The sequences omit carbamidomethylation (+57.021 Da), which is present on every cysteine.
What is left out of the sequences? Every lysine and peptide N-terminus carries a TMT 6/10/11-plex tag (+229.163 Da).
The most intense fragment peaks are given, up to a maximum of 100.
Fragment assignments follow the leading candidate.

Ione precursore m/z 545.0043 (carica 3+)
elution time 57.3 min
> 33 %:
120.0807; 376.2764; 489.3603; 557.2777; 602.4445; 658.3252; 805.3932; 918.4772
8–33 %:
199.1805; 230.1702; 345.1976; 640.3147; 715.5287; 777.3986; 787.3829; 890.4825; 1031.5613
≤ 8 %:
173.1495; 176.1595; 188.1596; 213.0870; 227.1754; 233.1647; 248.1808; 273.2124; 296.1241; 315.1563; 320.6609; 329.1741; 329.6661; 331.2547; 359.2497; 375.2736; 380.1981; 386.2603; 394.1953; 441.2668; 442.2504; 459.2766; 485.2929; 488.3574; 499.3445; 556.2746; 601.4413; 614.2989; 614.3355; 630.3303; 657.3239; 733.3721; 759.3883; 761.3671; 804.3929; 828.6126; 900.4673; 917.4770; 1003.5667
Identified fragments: 376.2764: y1, 489.3603: y2, 602.4445: y3, 715.5287: y4, 828.6126: y5, 345.1976: b1, 442.2504: b2, 557.2777: b3, 658.3252: b4, 805.3932: b5, 918.4772: b6, 1031.5613: b7, 359.2497: y1-17, 640.3147: b4-18, 787.3829: b5-18, 900.4673: b6-18, 630.3303: a4, 777.3986: a5, 890.4825: a6, 1003.5667: a7, 199.1805: internal-LI-28, 213.0870: internal-PD, 227.1754: internal-LI, 120.0807: imm. F, 230.1702: whole tag
Top hit: DPDTFLIIIK
Confidence: confident
Chemical formula: C72[13C]8H131N13[15N]2O20 | Mass error: +0.4 ppm | Share of listed intensity explained: 92% | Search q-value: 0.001 | Protein match: 3-hydroxyisobutyryl-CoA hydrolase, mitochondrial (Hibch, Q5XIE6) | Taxon: Rattus norvegicus | Observed mass: 1631.991 Da

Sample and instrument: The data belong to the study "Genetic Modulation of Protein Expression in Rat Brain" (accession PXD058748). Species: Rattus norvegicus. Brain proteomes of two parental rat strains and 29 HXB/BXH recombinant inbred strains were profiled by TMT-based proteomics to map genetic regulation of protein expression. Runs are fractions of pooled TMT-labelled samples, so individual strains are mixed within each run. Experimental condition: material: whole brain. The proteins underwent trypsin digestion. The fragmentation method was HCD, and the measurements were made on Orbitrap Fusion.